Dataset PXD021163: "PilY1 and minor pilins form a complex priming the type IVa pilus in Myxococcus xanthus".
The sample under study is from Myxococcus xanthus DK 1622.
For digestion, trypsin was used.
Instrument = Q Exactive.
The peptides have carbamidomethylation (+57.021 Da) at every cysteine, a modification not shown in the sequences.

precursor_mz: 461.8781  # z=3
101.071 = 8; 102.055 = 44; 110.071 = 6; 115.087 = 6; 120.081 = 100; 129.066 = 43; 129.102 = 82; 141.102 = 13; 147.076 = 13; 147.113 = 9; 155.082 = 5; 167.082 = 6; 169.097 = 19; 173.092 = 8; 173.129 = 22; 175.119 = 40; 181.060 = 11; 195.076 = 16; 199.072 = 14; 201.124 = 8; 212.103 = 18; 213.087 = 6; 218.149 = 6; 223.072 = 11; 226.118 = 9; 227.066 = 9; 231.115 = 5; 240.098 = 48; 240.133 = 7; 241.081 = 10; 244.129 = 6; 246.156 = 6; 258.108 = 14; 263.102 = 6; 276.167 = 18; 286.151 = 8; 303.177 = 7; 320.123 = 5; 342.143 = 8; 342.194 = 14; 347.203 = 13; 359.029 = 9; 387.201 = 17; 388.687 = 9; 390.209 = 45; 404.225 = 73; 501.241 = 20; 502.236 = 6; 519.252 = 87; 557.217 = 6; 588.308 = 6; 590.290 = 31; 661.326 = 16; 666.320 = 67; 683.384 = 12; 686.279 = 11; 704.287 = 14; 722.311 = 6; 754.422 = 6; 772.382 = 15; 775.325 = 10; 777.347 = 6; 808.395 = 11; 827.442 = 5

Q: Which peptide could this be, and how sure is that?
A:
#1 LFEEGM(ox)QEQTR [good]

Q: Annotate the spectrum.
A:
* 101.071 = imm Q
* 102.055 = imm E
* 120.081 = imm F
* 175.119 = y1
* 276.167 = y2
* 387.201 = y3-NH3
* 404.225 = y3
* 661.326 = y5
Looks chimeric with: EDSDKFAAESQR, 3+, precursor 461.54. Ions: y2 303.177, y3 390.209, y4 519.252, y5 590.290, y7 808.395